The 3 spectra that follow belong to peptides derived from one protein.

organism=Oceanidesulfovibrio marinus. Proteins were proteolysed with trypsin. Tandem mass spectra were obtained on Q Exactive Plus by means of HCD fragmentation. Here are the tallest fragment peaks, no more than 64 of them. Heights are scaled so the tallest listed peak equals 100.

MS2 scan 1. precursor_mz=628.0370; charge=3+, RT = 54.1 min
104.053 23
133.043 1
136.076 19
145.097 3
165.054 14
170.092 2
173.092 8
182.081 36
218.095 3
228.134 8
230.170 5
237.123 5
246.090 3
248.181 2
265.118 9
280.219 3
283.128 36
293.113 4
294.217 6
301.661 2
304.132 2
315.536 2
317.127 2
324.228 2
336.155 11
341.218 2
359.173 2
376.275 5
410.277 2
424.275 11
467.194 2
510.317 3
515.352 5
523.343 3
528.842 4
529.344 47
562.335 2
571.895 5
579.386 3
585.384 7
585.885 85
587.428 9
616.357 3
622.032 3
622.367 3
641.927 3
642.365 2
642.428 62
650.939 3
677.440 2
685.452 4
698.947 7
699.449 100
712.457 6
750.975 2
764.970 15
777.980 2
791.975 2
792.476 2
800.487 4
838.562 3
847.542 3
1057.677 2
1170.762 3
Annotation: y1 = 182.081; y2 = 283.128; b1 = 587.428; b1++ = 294.217; b3 = 847.542; b3++ = 424.275; b5 = 1057.677; b5++ = 529.344; b6 = 1170.762; b6++ = 585.885; b7++ = 642.428; b8++ = 699.449; b9++ = 764.970; b10++ = 800.487; y2-H2O = 265.118; y3-H2O = 336.155; y4-H2O = 467.194; b10-NH3++ = 791.975; parent-H2O+++ = 622.032; AT-CO internal = 145.097; AT internal = 173.092; NM-CO internal = 218.095; LN internal = 228.134; NM internal = 246.090; MAT internal = 304.132; NMA internal = 317.127; PLL internal = 324.228; LLN internal = 341.218; LNM internal = 359.173; imm M = 104.053; imm Y = 136.076; tag ion = 230.170; parent-H2O+++ isotope = 622.367; b10-NH3++ isotope = 792.476
Best candidate: (+229.16)-K(+229.16)PYPLLLNMATY
Match probability: 0.99

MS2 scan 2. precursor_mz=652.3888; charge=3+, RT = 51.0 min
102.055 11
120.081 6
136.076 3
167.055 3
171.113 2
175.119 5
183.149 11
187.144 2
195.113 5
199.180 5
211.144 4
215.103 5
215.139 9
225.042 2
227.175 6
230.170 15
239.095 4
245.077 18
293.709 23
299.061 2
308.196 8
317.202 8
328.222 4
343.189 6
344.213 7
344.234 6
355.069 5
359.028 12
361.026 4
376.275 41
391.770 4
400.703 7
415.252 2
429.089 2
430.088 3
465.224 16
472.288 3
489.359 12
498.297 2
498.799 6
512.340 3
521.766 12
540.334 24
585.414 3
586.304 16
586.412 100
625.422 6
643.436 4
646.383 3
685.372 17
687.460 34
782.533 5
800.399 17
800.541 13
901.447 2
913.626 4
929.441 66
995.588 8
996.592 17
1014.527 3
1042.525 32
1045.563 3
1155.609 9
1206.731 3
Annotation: y1 = 376.275; y2 = 489.359; y3 = 586.412; y3++ = 293.709; y4 = 687.460; y4++ = 344.234; y5 = 800.541; y6 = 913.626; b1 = 317.202; b4 = 586.304; b5 = 685.372; b6 = 800.399; b7 = 929.441; b8 = 1042.525; b9 = 1155.609; y5-H2O = 782.533; y5-H2O++ = 391.770; a7 = 901.447; a8 = 1014.527; parent-H2O+++ = 646.383; PI-CO internal = 183.149; LT-CO internal = 187.144; II-CO internal = 199.180; PI internal = 211.144; N(+0.98)V internal = 215.103; LT internal = 215.139; II internal = 227.175; DE internal = 245.077; ILT internal = 328.222; imm E = 102.055; tag ion = 230.170
Best candidate: (+229.16)-SPGN(+0.98)VDEIILTPIK(+229.16)
Match probability: 0.95

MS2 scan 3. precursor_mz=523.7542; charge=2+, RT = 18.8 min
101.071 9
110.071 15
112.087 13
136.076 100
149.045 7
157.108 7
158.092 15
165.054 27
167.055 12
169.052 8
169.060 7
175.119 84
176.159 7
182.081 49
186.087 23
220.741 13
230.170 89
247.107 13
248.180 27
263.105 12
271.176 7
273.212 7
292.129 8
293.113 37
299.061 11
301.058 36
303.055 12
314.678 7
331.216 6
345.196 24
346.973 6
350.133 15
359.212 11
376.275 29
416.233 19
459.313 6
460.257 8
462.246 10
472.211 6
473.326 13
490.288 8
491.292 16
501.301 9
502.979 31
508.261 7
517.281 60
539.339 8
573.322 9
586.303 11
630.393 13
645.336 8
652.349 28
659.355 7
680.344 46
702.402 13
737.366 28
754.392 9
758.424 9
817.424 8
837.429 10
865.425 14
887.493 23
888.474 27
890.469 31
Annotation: y1 = 182.081; b1 = 359.212; b2 = 460.257; b3 = 517.281; b4 = 680.344; b5 = 737.366; b6 = 865.425; y2-H2O = 292.129; y2-NH3 = 293.113; y3-NH3 = 350.133; a1 = 331.216; a4 = 652.349; a6 = 837.429; imm Q = 101.071; imm Y = 136.076; tag ion = 230.170
Best candidate: (+229.16)-ETGYGQY
Match probability: 0.98

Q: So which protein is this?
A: ABC transporter substrate-binding protein (DQK91_19555, A0A6P1ZEQ2).

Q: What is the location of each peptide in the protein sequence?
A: KPYPLLLNMATY (140-151), SPGNVDEIILTPIK (215-228), ETGYGQY (431-437).

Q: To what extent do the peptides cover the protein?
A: 33 of the 516 residues, or 6%.